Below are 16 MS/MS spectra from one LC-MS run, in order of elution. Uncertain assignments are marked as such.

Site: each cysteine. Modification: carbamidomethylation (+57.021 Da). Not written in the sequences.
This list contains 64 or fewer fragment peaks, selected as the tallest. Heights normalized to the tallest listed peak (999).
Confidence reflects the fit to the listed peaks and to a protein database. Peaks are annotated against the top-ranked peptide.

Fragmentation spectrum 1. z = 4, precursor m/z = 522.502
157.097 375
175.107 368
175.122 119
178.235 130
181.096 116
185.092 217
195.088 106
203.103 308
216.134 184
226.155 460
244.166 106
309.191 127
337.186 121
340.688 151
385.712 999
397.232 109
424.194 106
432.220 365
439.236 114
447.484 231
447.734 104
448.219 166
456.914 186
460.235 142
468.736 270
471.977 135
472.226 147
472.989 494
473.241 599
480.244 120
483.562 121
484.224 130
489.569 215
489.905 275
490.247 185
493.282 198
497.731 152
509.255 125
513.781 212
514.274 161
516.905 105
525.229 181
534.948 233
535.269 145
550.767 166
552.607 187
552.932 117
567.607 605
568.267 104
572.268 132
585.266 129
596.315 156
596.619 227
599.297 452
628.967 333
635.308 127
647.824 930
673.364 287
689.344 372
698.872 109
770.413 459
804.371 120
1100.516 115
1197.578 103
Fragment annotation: y1 (175.122) | y3^2+ (181.096) | y4 (448.219) | y6 (673.364) | y6^2+ (337.186) | y7 (770.413) | y7^2+ (385.712) | y11 (1100.516) | y11^2+ (550.767) | y12 (1197.578) | y12^2+ (599.297) | y13^2+ (647.824) | y13^3+ (432.220) | y16^3+ (567.607) | y17^3+ (596.619) | y18^3+ (628.967) | y18^4+ (471.977) | b2 (203.103) | y14-H3PO4^2+ (689.344) | b2-H2O (185.092) | a2 (175.107) | internal-KS (216.134) | internal-PK (226.155) | internal-PPGSGE (525.229) | y18^4+ M+1 (472.226)
Interpretation: TTPSPKT[Phospho]PPGSGEPPKSGER (prob. 90%); alternatively TTPS[Phospho]PKTPPGSGEPPKSGER (prob. 5%)

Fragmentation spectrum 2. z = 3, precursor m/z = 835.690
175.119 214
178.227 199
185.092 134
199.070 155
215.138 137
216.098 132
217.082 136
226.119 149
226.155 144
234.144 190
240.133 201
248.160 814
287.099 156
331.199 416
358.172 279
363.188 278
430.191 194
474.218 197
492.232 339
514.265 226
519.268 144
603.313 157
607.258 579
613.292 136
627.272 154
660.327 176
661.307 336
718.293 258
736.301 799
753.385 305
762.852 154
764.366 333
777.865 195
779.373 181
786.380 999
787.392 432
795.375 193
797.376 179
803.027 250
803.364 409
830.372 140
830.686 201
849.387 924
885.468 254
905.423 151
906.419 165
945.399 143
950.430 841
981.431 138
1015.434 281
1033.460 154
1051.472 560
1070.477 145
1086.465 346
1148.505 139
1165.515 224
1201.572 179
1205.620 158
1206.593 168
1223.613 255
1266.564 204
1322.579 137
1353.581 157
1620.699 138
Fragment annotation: y2 (234.144) | y3 (331.199) | y6 (660.327) | y8 (885.468) | y12^2+ (661.307) | b4 (430.191) | y12-H3PO4 (1223.613) | b2-H2O (240.133) | b7-H3PO4 (627.272) | b11-H3PO4 (1015.434) | b12-H3PO4 (1086.465) | b15-H2O^2+ (718.293) | p-H3PO4^3+ (803.027) | p-H3PO4^3+ M+1 (803.364)
Interpretation: KEGDGS[Phospho]ATTDAAPATS[Phospho]PKAEEPSK (prob. 30%); alternatively KEGDGS[Phospho]ATTDAAPAT[Phospho]SPKAEEPSK (prob. 20%); alternatively KEGDGSATT[Phospho]DAAPATS[Phospho]PKAEEPSK (prob. 15%); alternatively KEGDGSAT[Phospho]TDAAPATS[Phospho]PKAEEPSK (prob. 10%)

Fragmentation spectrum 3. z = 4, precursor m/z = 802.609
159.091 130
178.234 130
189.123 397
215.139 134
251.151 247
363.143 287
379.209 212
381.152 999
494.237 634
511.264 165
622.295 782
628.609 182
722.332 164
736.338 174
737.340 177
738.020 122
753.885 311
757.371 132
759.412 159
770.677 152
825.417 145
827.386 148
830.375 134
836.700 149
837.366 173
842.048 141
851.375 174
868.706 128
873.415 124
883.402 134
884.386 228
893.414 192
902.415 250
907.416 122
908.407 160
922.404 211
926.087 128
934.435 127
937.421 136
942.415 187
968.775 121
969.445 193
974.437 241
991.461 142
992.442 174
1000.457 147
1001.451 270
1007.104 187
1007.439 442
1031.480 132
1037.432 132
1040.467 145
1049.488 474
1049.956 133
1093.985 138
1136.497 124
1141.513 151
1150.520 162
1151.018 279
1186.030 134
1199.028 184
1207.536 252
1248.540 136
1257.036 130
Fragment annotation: y2 (189.123) | y23^3+ (830.375) | y28^3+ (1031.480) | b3 (381.152) | b4 (494.237) | b5 (622.295) | b9 (1049.488) | b16^2+ (942.415) | b16^3+ (628.609) | b27^3+ (1007.104) | y9-NH3 (907.416) | y12-H2O (1207.536) | y18-H3PO4^2+ (884.386) | b3-H2O (363.143) | b16-H3PO4^2+ (893.414) | b18-H3PO4^2+ (1000.457) | b18-H2O^2+ (1040.467) | b21-H3PO4^2+ (1150.520) | internal-HL (251.151) | internal-QHL (379.209) | b27^3+ M+1 (1007.439) | b21-H3PO4^2+ M+1 (1151.018)
Interpretation: DQHLQPSKDHRTS[Phospho]ASDVDADNNHLGAEVA (prob. 40%); alternatively DQHLQPSKDHRTSAS[Phospho]DVDADNNHLGAEVA (prob. 20%); alternatively DQHLQPSKDHRT[Phospho]SASDVDADNNHLGAEVA (prob. 20%); alternatively DQHLQPS[Phospho]KDHRTSASDVDADNNHLGAEVA (prob. 10%)

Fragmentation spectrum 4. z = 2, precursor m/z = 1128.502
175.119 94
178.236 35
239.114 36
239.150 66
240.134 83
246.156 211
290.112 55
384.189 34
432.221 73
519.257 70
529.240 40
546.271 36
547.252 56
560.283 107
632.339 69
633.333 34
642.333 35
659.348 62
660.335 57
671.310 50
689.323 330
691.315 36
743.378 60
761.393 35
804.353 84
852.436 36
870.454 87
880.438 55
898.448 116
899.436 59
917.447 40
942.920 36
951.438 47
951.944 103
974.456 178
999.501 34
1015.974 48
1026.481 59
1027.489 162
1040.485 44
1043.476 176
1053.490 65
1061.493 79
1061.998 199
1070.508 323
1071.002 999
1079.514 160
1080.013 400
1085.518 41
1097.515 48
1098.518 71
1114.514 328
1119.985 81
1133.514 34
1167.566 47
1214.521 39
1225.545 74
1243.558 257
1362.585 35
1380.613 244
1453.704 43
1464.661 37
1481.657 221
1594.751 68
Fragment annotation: y1 (175.119) | y2 (246.156) | y4 (432.221) | y5 (560.283) | y6 (689.323) | y7 (804.353) | y8 (917.447) | y9 (974.456) | y6-H2O (671.310) | y8-H2O (899.436) | y10-H3PO4 (1043.476) | y11-H3PO4 (1114.514) | y12-H3PO4 (1243.558) | y13-H3PO4 (1380.613) | y14-H3PO4 (1481.657) | y15-H3PO4 (1594.751) | y18-H3PO4^2+ (951.438) | b2-H2O (239.150) | b2-NH3 (240.134) | b4-NH3 (384.189) | b5-H2O (546.271) | b5-NH3 (547.252) | b6-H2O (659.348) | b6-NH3 (660.335) | b7-NH3 (761.393) | b8-NH3 (898.448) | b9-H2O (1026.481) | b9-NH3 (1027.489) | b10-NH3 (1098.518) | p-H3PO4^2+ (1079.514) | p-NH3^2+ (1119.985) | internal-TH (239.114) | y18-H3PO4^2+ M+1 (951.944) | p-H3PO4^2+ M+1 (1080.013)
Interpretation: QKGSYLTHEAS[Phospho]GLDEQGEAR (prob. 99%)

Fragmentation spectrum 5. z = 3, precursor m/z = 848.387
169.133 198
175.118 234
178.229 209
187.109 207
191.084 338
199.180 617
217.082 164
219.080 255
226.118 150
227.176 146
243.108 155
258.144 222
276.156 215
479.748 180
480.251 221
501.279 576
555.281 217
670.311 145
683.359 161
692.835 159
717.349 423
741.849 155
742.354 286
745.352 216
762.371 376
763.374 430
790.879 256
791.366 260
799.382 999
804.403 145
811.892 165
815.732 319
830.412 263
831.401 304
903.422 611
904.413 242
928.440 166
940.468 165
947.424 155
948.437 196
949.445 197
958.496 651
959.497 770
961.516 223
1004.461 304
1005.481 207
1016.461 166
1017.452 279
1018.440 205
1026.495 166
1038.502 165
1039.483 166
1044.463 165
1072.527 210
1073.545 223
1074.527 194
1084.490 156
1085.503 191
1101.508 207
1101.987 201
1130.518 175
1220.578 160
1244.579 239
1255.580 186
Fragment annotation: y1 (175.118) | y4 (501.279) | y6 (717.349) | y8 (903.422) | y9 (1004.461) | b2 (227.176) | b21-H3PO4^2+ (1085.503) | a2 (199.180) | p-H3PO4^3+ (815.732) | internal-ANG (243.108)
Interpretation: IISANGCKVDNSS[Phospho]LTGESEPQTR (prob. 40%); alternatively IISANGCKVDNS[Phospho]SLTGESEPQTR (prob. 25%); alternatively IIS[Phospho]ANGCKVDNSSLTGESEPQTR (prob. 25%)

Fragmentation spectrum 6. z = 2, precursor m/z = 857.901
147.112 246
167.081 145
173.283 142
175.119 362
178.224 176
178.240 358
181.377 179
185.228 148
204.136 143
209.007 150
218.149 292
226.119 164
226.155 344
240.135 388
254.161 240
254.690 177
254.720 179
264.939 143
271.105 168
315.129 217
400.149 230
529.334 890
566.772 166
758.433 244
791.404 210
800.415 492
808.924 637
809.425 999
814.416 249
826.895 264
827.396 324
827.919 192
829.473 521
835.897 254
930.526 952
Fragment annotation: y1 (147.112) | y2 (218.149) | y5 (529.334) | y7 (758.433) | y8 (829.473) | y9 (930.526) | b4-H3PO4 (400.149)
Interpretation: S[Phospho]ESNSSITATQPTLAK (prob. 40%); alternatively SESNS[Phospho]SITATQPTLAK (prob. 25%); alternatively SESNSS[Phospho]ITATQPTLAK (prob. 15%); alternatively SES[Phospho]NSSITATQPTLAK (prob. 10%)

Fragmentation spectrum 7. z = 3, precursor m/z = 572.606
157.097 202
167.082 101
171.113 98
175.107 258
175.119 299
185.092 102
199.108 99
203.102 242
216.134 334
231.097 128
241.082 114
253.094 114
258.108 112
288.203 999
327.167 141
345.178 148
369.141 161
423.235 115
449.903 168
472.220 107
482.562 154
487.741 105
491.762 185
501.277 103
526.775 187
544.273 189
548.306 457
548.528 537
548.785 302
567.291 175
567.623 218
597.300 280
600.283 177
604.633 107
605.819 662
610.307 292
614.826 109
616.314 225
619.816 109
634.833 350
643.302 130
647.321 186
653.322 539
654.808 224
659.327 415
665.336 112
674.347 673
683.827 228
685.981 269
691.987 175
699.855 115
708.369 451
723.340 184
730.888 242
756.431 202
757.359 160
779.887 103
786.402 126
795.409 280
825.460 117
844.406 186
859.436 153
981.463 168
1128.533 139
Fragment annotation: y1 (175.119) | y2 (288.203) | y6 (756.431) | y11^2+ (683.827) | y12^2+ (757.359) | b2 (203.102) | y7-H3PO4 (825.460) | y11-H3PO4^2+ (634.833) | y12-H3PO4^2+ (708.369) | b2-H2O (185.092) | b10-H3PO4^2+ (544.273) | a2 (175.107)
Interpretation: TTFSENLS[Phospho]PKQDIR (prob. 95%)

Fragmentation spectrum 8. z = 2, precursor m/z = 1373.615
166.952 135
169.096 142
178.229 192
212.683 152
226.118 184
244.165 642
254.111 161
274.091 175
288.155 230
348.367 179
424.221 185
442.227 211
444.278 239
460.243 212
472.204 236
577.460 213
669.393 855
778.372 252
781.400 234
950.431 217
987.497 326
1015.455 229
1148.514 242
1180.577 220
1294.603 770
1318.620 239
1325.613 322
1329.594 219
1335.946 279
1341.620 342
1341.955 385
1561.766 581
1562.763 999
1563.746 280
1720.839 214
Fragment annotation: y2 (244.165) | y4 (444.278) | y6 (669.393) | y9 (987.497) | y12 (1294.603) | y15 (1561.766) | y15^2+ (781.400) | b5 (460.243) | b5-H2O (442.227) | internal-SIS (288.155) | internal-PSEGT (472.204) | y15 M+1 (1562.763)
Interpretation: TASISSS[Phospho]PSEGTPAVGSYGCTPQSLPK (prob. 40%); alternatively TASISSSPSEGT[Phospho]PAVGSYGCTPQSLPK (prob. 15%); alternatively TASISSSPS[Phospho]EGTPAVGSYGCTPQSLPK (prob. 10%); alternatively TASISS[Phospho]SPSEGTPAVGSYGCTPQSLPK (prob. 5%)

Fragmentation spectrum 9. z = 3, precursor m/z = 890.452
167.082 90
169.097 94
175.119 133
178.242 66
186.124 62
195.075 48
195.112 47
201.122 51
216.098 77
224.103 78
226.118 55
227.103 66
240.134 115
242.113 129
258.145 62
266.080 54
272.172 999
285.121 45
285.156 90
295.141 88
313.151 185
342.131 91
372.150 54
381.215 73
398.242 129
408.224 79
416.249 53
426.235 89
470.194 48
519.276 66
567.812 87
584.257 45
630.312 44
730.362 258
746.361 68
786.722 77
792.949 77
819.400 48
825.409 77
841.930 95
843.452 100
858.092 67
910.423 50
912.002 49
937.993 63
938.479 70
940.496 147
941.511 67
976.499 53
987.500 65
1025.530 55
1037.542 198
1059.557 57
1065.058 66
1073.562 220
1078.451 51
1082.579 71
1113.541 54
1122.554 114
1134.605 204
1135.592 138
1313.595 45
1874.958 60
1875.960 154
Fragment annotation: y1 (175.119) | y2 (272.172) | y14^2+ (825.409) | y20^2+ (1122.554) | b3 (242.113) | b4 (313.151) | b5 (426.235) | y20-H2O^2+ (1113.541) | b3-H2O (224.103) | b4-H2O (295.141) | b5-H2O (408.224) | b12-H2O (1073.562) | a4 (285.156) | a5 (398.242) | internal-GPA (226.118)
Interpretation: SGPALPPEGTLARSPSIDS[Phospho]IQKDPR (prob. 55%); alternatively SGPALPPEGTLARS[Phospho]PSIDSIQKDPR (prob. 25%); alternatively SGPALPPEGTLARSPS[Phospho]IDSIQKDPR (prob. 10%)

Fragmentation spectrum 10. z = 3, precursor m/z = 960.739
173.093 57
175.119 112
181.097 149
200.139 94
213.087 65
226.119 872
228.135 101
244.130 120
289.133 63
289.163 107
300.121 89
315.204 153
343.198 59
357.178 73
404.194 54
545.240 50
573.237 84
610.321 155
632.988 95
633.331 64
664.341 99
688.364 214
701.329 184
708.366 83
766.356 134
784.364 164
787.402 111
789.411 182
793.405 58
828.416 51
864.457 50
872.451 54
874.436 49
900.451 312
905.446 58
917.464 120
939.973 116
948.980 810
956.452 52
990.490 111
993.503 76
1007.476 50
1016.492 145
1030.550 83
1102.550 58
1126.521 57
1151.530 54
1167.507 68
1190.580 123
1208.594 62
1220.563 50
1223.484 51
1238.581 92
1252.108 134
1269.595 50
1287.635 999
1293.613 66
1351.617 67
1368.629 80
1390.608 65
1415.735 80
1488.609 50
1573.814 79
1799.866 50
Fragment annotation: y1 (175.119) | y2 (289.163) | y3 (404.194) | y5 (664.341) | y7 (864.457) | y8 (993.503) | y10 (1208.594) | y11 (1368.629) | y10-H2O (1190.580) | y11-NH3 (1351.617)
Interpretation: DNSS[Phospho]IDKEDNQSVCSQESLFLDNR (prob. 40%); alternatively DNS[Phospho]SIDKEDNQSVCSQESLFLDNR (prob. 30%); alternatively DNSSIDKEDNQS[Phospho]VCSQESLFLDNR (prob. 20%)

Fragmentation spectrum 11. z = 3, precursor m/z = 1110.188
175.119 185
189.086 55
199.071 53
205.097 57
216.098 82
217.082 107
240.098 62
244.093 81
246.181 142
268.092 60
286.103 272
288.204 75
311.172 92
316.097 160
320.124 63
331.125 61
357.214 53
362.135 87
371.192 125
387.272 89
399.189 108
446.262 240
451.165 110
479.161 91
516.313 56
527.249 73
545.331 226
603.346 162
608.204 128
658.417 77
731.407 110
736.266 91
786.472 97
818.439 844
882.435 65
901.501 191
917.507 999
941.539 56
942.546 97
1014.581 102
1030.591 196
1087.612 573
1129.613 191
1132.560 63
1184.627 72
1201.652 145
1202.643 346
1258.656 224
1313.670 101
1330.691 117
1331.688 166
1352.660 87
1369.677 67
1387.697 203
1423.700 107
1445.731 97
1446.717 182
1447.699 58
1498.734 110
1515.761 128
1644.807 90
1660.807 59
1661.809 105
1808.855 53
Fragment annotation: y1 (175.119) | y2 (288.204) | y3 (387.272) | y4 (516.313) | y5 (603.346) | y6 (731.407) | y7 (818.439) | y8 (917.507) | y9 (1030.591) | y10 (1087.612) | y11 (1201.652) | y12 (1330.691) | y13 (1445.731) | y15 (1660.807) | y24^2+ (1352.660) | b2 (217.082) | y11-NH3 (1184.627) | y12-NH3 (1313.670) | b2-H2O (199.071) | b3-H3PO4 (286.103) | b4-H3PO4 (399.189) | b4-H2O (479.161) | b5-H3PO4 (527.249) | b5-NH3 (608.204) | b6-NH3 (736.266) | b8-H3PO4 (882.435) | b10-H3PO4 (1132.560) | b13-H3PO4 (1423.700) | a2 (189.086) | internal-SQ (216.098) | internal-QD (244.093) | internal-SQD (331.125) | internal-GIVS (357.214) | y12 M+1 (1331.688) | y15 M+1 (1661.809)
Interpretation: SES[Phospho]LQQNLLHGYAFSQDENGIVSQSEVIR (prob. 85%); alternatively S[Phospho]ESLQQNLLHGYAFSQDENGIVSQSEVIR (prob. 10%)

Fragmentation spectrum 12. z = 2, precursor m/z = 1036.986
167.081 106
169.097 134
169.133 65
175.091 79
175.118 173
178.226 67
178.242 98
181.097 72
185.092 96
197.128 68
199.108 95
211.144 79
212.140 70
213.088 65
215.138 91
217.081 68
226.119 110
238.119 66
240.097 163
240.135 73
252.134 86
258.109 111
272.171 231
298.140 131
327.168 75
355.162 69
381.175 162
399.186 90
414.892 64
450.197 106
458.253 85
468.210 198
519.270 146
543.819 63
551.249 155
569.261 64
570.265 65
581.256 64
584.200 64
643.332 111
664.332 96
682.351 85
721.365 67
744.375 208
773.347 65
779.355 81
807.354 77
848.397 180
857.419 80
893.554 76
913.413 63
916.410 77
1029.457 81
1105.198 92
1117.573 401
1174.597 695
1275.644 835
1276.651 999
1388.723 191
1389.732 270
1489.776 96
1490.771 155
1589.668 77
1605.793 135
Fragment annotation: y1 (175.118) | y2 (272.171) | y3 (458.253) | y5 (643.332) | y6 (744.375) | y9 (1117.573) | y10 (1174.597) | y11 (1275.644) | y12 (1388.723) | y13 (1489.776) | b5 (584.200) | b3-H3PO4 (258.109) | y11 M+1 (1276.651) | y12 M+1 (1389.732) | y13 M+1 (1490.771)
Interpretation: TSS[Phospho]LDTITGPYLTGQWPR (prob. 40%); alternatively TS[Phospho]SLDTITGPYLTGQWPR (prob. 35%); alternatively T[Phospho]SSLDTITGPYLTGQWPR (prob. 25%)

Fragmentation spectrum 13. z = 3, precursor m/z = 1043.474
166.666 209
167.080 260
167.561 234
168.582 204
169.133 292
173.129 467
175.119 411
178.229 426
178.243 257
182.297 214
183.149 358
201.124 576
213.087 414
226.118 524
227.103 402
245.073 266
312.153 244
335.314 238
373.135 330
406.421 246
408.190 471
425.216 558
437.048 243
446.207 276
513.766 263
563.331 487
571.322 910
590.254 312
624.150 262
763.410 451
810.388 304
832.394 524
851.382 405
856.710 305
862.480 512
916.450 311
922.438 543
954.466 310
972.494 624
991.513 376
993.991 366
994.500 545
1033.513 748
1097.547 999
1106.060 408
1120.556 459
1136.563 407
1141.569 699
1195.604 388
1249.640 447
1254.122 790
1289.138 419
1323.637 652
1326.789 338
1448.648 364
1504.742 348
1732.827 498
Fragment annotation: y1 (175.119) | y4 (563.331) | y6 (763.410) | y7 (862.480) | y8 (991.513) | y9 (1120.556) | y15 (1732.827) | y19^2+ (1106.060) | y20^2+ (1141.569) | y22^2+ (1254.122) | b2 (201.124) | y18-NH3^2+ (1033.513) | y19-NH3^2+ (1097.547) | a2 (173.129) | internal-PQAQ (425.216)
Interpretation: SLS[Phospho]SS[Phospho]PQAQPPRPAELSDEEVAELFQR (prob. 40%); alternatively SLSS[Phospho]S[Phospho]PQAQPPRPAELSDEEVAELFQR (prob. 30%); alternatively SLS[Phospho]S[Phospho]SPQAQPPRPAELSDEEVAELFQR (prob. 10%)

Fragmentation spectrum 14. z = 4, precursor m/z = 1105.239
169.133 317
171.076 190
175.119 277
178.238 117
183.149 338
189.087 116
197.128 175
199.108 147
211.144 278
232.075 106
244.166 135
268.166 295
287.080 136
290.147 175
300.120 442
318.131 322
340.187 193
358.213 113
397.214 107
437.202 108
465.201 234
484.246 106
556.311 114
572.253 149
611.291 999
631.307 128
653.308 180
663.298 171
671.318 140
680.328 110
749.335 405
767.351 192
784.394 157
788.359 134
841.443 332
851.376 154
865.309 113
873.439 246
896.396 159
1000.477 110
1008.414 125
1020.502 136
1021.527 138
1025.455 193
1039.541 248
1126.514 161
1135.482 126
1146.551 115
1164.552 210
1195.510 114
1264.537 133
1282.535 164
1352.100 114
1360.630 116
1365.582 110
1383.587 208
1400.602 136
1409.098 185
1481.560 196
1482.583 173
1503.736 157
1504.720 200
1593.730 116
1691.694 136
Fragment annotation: y1 (175.119) | y2 (290.147) | y5 (611.291) | y12 (1481.560) | y14 (1691.694) | b2 (189.087) | b3 (318.131) | b4 (465.201) | b6 (663.298) | b8 (873.439) | b9 (1020.502) | b11 (1164.552) | b14 (1503.736) | y7-H3PO4 (767.351) | y8-H3PO4 (896.396) | y11-H3PO4 (1282.535) | y12-H3PO4 (1383.587) | y14-H3PO4 (1593.730) | y22-H3PO4^2+ (1195.510) | y26-H3PO4^2+ (1409.098) | b2-H2O (171.076) | b3-H2O (300.120) | b11-H2O (1146.551) | a4 (437.202) | internal-PV-CO (169.133) | internal-PL-CO (183.149) | internal-PV (197.128) | internal-PT (199.108) | internal-PL (211.144) | internal-AC (232.075) | internal-GPL (268.166) | internal-PLE (340.187) | internal-PLF (358.213) | internal-PTPLF (556.311) | internal-PVACGS (572.253)
Interpretation: TSEFPTPLFSGPLEPVACGSVISEGS[Phospho]PLTEQEESS[Phospho]PSHDR (prob. 30%); alternatively TSEFPTPLFSGPLEPVACGS[Phospho]VISEGSPLTEQEESS[Phospho]PSHDR (prob. 25%); alternatively TSEFPTPLFSGPLEPVACGSVIS[Phospho]EGSPLTEQEESS[Phospho]PSHDR (prob. 20%); alternatively TSEFPTPLFSGPLEPVACGSVISEGS[Phospho]PLTEQEES[Phospho]SPSHDR (prob. 5%)

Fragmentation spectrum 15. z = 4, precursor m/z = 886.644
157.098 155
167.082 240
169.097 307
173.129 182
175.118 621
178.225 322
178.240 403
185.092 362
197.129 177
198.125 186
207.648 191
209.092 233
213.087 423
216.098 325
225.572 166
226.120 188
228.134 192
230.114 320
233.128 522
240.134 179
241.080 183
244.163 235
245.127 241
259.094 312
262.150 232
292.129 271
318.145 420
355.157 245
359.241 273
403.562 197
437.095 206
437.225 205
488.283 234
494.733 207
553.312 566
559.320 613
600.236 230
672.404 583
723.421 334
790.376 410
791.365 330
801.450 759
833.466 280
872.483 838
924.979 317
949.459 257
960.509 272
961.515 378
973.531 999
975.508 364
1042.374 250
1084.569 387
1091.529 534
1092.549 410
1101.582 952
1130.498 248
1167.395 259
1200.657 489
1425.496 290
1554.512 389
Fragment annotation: y1 (175.118) | y3 (359.241) | y4 (488.283) | y5 (559.320) | y6 (672.404) | y7 (801.450) | y8 (872.483) | y9 (973.531) | y10 (1101.582) | y11 (1200.657) | b2 (216.098) | b10 (1167.395) | b13 (1554.512) | b18^2+ (1042.374) | y10-NH3 (1084.569) | a3 (245.127) | internal-PD-CO (185.092) | internal-PD (213.087) | internal-VQ (228.134) | internal-QT (230.114) | internal-EE-H2O (241.080) | internal-EE (259.094) | internal-PYG (318.145)
Interpretation: SQGPRDT[Phospho]DDDEEEPDPYGFIVQTAEIAEIAR (prob. 80%); alternatively S[Phospho]QGPRDTDDDEEEPDPYGFIVQTAEIAEIAR (prob. 15%)

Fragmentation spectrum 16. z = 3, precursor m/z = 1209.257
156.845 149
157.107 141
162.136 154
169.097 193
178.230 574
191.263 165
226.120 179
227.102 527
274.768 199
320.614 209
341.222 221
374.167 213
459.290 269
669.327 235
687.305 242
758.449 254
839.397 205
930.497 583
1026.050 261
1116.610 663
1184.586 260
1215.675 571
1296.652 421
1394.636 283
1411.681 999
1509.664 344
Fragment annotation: y4 (459.290) | y6 (758.449) | y8 (930.497) | y10 (1116.610) | y11 (1215.675) | b13 (1394.636) | b14 (1509.664) | b7-H3PO4 (687.305) | b13-H3PO4 (1296.652) | b14-H3PO4 (1411.681) | internal-PE (227.102)
Interpretation: TGSES[Phospho]SRPNTALLDPSSPEFSAVVSVGDWLQAIK (prob. 15%); alternatively TGS[Phospho]ESSRPNTALLDPSSPEFSAVVSVGDWLQAIK (prob. 15%); alternatively T[Phospho]GSESSRPNTALLDPSSPEFSAVVSVGDWLQAIK (prob. 10%); alternatively TGSESS[Phospho]RPNTALLDPSSPEFSAVVSVGDWLQAIK (prob. 10%)

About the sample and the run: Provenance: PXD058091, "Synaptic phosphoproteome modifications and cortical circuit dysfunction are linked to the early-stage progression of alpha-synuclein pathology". Source organism: Mus musculus. Experimental condition: strain: C57; material: sensorimotor cortex homogenate; treatment: monomeric alpha-synuclein (control); time: 3 months post-injection; extract: phosphopeptide enrichment (PolyMAC). Digestion of the proteins employed trypsin. Data were collected with HCD fragmentation on Orbitrap Fusion Lumos.